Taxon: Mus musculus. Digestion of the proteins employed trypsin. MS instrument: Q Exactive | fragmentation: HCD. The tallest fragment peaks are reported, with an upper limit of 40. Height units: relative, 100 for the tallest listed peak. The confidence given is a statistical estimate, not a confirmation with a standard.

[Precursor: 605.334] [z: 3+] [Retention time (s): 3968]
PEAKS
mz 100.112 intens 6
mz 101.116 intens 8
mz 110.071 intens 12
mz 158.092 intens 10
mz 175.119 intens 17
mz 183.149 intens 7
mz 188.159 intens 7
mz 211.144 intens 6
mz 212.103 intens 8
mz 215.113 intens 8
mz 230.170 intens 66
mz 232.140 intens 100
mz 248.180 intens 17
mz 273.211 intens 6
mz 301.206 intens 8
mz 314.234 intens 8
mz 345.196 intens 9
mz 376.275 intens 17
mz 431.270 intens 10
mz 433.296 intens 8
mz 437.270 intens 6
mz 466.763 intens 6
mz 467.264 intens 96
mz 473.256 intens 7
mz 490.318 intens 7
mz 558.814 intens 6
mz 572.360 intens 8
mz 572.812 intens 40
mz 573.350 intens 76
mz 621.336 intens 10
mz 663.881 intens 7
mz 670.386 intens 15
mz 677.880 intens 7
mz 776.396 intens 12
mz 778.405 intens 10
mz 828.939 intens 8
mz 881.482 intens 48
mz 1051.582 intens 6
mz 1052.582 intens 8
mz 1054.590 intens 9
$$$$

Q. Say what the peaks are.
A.
y1-NH3+	158.092
y1+	175.119
internal PI-CO	183.149
internal PI	211.144
internal PN	212.103
y2-NH3+	215.113
tag ion	230.170
y2+	232.140
a1+	273.211
b1+	301.206
b4++	467.264
b6++	572.812
b7++	621.336
y6+	670.386
b8++	677.880
y8+	881.482

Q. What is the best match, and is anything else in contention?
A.
- [+229.1629]-AC[+57.0215]K[+229.1629]DPNPIIDGR (confidence 90%)

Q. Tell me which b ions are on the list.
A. b1, b4, b6, b7 and b8.